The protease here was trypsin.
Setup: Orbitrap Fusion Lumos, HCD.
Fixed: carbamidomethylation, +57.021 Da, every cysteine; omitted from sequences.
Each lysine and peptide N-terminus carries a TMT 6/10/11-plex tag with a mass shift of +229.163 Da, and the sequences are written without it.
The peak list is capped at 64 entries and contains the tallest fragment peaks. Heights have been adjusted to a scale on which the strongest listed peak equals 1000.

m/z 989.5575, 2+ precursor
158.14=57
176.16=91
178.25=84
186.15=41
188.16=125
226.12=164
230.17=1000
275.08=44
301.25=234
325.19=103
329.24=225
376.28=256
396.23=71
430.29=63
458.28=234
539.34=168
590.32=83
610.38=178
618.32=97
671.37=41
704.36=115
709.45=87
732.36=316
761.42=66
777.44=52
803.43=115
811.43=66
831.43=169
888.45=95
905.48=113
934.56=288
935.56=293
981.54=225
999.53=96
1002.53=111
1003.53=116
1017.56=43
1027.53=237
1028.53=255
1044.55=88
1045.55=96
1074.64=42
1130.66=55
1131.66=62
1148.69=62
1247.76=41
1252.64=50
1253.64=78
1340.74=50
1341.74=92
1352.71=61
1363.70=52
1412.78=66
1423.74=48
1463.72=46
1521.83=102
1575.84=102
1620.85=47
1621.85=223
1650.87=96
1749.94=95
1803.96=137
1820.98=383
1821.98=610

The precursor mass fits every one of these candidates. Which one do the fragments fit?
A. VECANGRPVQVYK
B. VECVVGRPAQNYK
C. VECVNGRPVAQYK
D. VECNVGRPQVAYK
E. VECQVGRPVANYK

D

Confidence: near certain, 99%
Peak identities:
  376.28 y(1)
  539.34 y(2)
  610.38 y(3)
  709.45 y(4)
  934.56 y(6)
  329.24 b(1)
  458.28 b(2)
  618.32 b(3)
  732.36 b(4)
  831.43 b(5)
  888.45 b(6)
  1044.55 b(7)
  1130.66 y(8)-NH3
  1027.53 b(7)-NH3
  1252.64 b(9)-NH3
  301.25 a(1)
  430.29 a(2)
  590.32 a(3)
  704.36 a(4)
  803.43 a(5)
  325.19 internal PQV
  396.23 internal PQVA
  230.17 whole tag
  935.56 y(6) M+1
  1028.53 b(7)-NH3 M+1
  1045.55 b(7) M+1
  1131.66 y(8)-NH3 M+1